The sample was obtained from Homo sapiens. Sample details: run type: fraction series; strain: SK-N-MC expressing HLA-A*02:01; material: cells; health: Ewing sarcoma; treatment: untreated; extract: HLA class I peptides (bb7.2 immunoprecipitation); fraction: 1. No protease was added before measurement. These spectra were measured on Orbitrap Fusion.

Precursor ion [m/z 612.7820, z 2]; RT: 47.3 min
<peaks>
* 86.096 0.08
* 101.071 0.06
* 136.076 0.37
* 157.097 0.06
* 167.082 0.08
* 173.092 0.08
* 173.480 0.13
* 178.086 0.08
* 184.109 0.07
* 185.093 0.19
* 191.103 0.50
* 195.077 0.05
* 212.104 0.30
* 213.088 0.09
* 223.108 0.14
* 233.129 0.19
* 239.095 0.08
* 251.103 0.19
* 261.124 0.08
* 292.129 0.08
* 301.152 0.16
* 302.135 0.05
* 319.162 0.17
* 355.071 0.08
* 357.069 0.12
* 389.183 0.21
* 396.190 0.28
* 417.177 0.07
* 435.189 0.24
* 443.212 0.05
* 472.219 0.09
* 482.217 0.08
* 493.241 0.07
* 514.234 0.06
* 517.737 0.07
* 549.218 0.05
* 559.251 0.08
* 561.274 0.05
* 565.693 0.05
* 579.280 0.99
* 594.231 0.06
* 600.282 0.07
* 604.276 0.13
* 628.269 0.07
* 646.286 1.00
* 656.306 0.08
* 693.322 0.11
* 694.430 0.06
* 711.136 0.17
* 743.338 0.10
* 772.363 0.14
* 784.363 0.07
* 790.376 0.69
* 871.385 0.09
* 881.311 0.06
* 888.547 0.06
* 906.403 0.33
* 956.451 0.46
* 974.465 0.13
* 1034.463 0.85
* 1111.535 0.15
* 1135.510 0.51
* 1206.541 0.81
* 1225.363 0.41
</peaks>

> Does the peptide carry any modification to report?
Modifications to report: none.

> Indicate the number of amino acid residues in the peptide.
Residues: 11.

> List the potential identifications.
YSPSPNPYQTA
How sure: 0.99
Other possibilities: none in contention

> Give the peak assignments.
191.10: y2, 319.16: y3, 579.28: y5, 693.32: y6, 790.38: y7, 974.47: y9, 251.10: b2, 435.19: b4, 646.29: b6, 743.34: b7, 906.40: b8, 1034.46: b9, 1135.51: b10, 173.09: y2-H2O, 301.15: y3-H2O, 302.14: y3-NH3, 561.27: y5-H2O, 772.36: y7-H2O, 956.45: y9-H2O, 417.18: b4-H2O, 514.23: b5-H2O, 628.27: b6-H2O, 223.11: a2, 157.10: internal SP-CO, 167.08: internal SP-H2O, 184.11: internal PN-CO, 185.09: internal SP, 212.10: internal PN, 233.13: internal PY-CO, 261.12: internal PY, 292.13: internal YQ, 389.18: internal PYQ, 396.19: internal PSPN, 472.22: internal PNPY, 493.24: internal PSPNP, 600.28: internal PNPYQ, 656.31: internal PSPNPY, 101.07: imm(Q), 136.08: imm(Y)

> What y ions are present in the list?
y2, y3, y5, y6, y7 and y9.

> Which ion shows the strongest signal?
Peak m/z 646.286 -> b6: the first 6 residues (YSPSPN), charge 1+.

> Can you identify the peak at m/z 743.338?
The signal at m/z 743.338 corresponds to b7, namely the first 7 residues (YSPSPNP), charge 1+.

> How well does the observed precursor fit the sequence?
The calculated m/z comes out at 612.7802, for an error of +2.9 ppm.